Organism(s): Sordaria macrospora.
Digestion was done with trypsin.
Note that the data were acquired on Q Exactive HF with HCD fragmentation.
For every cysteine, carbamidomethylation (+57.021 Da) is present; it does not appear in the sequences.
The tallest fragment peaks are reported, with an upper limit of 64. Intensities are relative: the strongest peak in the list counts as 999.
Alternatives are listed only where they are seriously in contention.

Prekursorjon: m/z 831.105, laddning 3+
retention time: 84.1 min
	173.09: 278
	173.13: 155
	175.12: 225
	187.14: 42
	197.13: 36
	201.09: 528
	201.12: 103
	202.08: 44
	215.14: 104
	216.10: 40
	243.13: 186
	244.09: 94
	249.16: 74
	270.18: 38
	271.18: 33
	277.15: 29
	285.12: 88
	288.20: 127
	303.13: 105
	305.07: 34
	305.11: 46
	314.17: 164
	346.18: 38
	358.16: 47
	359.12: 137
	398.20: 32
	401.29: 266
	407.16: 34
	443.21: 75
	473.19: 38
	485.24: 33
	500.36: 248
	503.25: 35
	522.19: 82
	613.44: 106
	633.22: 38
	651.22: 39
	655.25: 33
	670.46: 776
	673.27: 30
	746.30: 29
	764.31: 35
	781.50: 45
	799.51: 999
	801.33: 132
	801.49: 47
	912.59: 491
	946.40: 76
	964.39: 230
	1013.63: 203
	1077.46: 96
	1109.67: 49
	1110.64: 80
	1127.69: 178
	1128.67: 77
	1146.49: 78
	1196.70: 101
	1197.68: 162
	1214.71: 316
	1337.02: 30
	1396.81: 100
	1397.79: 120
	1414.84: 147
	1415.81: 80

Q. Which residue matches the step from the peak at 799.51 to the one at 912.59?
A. Subtraction gives 113.08, which matches the residue mass of leucine or isoleucine (L/I) (113.08).

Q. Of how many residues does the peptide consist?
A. The peptide is 22 residues long.

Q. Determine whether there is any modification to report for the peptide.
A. None.

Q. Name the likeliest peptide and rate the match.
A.
* AELEDDQYISLSNTLEGLVILR (firm)

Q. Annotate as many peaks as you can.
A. 175.12 y1 +R, 288.20 y2 +L, 401.29 y3 +I, 500.36 y4 +V, 613.44 y5 +L, 670.46 y6 +G, 799.51 y7 +E, 912.59 y8 +L, 1013.63 y9 +T, 1127.69 y10 +N, 1214.71 y11 +S, 201.09 b2 +AE, 314.17 b3 +L, 443.21 b4 +E, 673.27 b6 +DD, 801.33 b7 +Q, 964.39 b8 +Y, 271.18 y2-NH3, 781.50 y7-H2O, 1109.67 y10-H2O, 1196.70 y11-H2O, 1197.68 y11-NH3, 1396.81 y13-H2O, 1397.79 y13-NH3, 655.25 b6-H2O, 1146.49 b10-H2O, 173.09 a2, 173.13 internal IS-CO, 187.14 internal TL-CO, 197.13 internal TL-H2O, 201.12 internal IS, 202.08 internal SN, 215.14 internal TL, 216.10 internal NT, 243.13 internal EL, 244.09 internal DQ, 249.16 internal YI-CO, 270.18 internal GLV, 277.15 internal YI, 285.12 internal SNT-H2O, 303.13 internal SNT, 358.16 internal LED, 359.12 internal DDQ, 407.16 internal DQY, 473.19 internal LEDD, 522.19 internal DDQY

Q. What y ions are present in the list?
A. y1, y2, y3, y4, y5, y6, y7, y8, y9, y10 and y11.

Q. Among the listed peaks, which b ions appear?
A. b2, b3, b4, b6, b7 and b8.